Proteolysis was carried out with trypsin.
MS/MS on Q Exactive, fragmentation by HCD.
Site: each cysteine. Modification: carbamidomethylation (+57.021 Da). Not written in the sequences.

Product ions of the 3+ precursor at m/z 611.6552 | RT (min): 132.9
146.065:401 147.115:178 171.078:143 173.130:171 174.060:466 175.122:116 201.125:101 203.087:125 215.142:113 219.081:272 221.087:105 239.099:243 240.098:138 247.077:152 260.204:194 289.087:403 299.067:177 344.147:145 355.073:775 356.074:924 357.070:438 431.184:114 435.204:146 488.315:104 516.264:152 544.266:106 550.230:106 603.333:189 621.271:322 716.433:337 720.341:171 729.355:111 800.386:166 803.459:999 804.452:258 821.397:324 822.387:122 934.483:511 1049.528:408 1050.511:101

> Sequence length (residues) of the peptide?
The peptide is 17 residues long.

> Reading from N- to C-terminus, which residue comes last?
R = arginine.

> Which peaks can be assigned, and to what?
{"y1+": 175.122, "b2+": 203.087, "y3+": 435.204, "y10-NH3++": 544.266, "y4+": 550.230, "y5+": 621.271, "y6+": 720.341, "b7+": 729.355, "b8+": 800.386, "y7+": 821.397, "y8+": 934.483}

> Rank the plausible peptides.
MAEIAVNAVLTVADMER
Conf.: 0.99
Next best: none found